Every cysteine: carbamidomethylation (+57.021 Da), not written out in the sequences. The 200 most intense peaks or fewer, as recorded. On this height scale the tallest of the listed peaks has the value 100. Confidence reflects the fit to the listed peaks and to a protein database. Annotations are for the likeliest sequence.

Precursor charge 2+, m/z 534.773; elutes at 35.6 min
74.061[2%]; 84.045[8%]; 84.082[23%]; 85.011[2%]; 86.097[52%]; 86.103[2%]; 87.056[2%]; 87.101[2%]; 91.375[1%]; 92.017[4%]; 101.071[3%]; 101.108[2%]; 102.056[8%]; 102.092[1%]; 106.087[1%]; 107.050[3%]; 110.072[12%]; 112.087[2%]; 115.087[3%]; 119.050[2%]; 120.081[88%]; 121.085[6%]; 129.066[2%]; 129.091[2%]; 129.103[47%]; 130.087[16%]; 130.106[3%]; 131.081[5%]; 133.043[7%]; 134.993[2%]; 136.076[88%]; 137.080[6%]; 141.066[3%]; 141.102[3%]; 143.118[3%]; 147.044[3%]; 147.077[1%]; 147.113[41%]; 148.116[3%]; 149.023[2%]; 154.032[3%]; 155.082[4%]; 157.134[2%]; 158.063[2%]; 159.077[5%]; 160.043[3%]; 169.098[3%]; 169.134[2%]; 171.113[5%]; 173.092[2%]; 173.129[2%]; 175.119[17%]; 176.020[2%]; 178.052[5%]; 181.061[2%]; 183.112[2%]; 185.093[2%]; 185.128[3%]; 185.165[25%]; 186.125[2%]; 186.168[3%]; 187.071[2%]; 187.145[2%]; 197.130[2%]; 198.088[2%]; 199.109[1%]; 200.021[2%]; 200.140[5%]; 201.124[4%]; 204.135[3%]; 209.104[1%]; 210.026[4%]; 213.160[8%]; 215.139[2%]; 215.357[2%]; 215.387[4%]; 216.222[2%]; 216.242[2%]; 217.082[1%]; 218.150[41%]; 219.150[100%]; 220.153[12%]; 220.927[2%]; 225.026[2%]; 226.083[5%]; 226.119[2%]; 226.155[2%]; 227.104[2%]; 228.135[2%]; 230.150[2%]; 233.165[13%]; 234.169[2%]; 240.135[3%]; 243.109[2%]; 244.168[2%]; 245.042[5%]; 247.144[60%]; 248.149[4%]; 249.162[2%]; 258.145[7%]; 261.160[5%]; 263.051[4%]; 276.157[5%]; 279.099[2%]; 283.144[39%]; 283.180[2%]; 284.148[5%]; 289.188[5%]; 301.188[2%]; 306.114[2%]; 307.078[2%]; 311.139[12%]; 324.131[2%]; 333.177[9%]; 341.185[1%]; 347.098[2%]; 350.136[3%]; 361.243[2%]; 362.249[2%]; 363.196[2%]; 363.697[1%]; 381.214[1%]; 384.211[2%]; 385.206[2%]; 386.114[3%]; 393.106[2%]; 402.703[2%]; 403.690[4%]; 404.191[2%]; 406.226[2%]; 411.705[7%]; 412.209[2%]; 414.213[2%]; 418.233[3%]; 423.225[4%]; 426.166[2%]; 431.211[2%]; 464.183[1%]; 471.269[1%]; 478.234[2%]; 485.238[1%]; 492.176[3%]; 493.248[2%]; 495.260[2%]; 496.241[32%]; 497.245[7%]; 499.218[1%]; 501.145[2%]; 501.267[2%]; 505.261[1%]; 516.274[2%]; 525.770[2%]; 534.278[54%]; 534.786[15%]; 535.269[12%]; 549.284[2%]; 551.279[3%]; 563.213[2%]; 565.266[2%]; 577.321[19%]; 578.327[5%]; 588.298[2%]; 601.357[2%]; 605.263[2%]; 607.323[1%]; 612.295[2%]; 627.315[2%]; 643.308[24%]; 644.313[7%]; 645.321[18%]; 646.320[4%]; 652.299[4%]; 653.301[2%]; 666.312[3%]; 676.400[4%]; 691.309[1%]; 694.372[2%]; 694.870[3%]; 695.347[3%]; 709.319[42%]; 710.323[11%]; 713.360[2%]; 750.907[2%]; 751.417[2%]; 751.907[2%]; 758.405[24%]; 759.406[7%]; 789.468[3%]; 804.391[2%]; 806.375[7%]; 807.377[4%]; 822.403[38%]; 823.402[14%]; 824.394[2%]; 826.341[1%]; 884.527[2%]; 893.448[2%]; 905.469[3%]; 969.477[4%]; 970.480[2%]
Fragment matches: y1 +K 147.113 | y2 +A 218.150 | y3 +A 289.188 | y4 +E 418.233 | y5 +M[Oxidation] 565.266 | y6 +S 652.299 | y7 +G 709.319 | y8 +L 822.403 | y8^2 411.705 | y9 +F 969.477 | y9^2 485.238 | b2 +VF 247.144 | y1-H2O 129.103 | y1-NH3 130.087 | y2-H2O 200.140 | y2-NH3 201.124 | y5-CH4SO 501.267 | y6-CH4SO 588.298 | y7-CH4SO 645.321 | y7-H2O 691.309 | y8-CH4SO 758.405 | y8-H2O 804.391 | y8-H2O^2 402.703 | y9-CH4SO 905.469 | a2 219.150 | p-H2O^2 525.770 | int. LG-CO 143.118 | int. LG 171.113 | int. FL-CO 233.165 | int. LGS-H2O 240.135 | int. LGS 258.145 | int. FL 261.160 | imm(E-H2O) 84.045 | imm(K-NH3) 84.082 | imm(L/I) 86.097 | imm(K) 101.108 | imm(E) 102.056 | imm(F) 120.081 | imm(L/I)+i 87.101 | imm(F)+i 121.085 | y1-H2O+i 130.106 | y1+i 148.116 | a2+i 220.153 | int. FL-CO+i 234.169 | b2+i 248.149 | y8^2+i 412.209 | y7-CH4SO+i 646.320 | y6+i 653.301 | y7+i 710.323 | y8-CH4SO+i 759.406 | y8+i 823.402 | y9+i 970.480
Assignment: VFLGSM[Oxidation]EAAK
ID confidence: 0.99
Monoisotopic mass: 1067.5321 Da
Bonds covered: 9 of 9
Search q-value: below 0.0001
Taxon: Ectocarpus siliculosus
Residues whose order the peaks leave open: none

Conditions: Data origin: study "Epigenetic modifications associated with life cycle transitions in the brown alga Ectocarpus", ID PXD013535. The biological source of the sample is Ectocarpus siliculosus. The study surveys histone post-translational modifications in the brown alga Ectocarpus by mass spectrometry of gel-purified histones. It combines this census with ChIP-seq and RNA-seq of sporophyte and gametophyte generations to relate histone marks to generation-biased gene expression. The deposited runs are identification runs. Sample conditions: strain: Ec32; material: histones from isolated nuclei; extract: acid-extracted histones, SDS-PAGE gel band, protease digest. Digestion: trypsin. The instrument was Q Exactive HF-X, and the fragmentation method was HCD.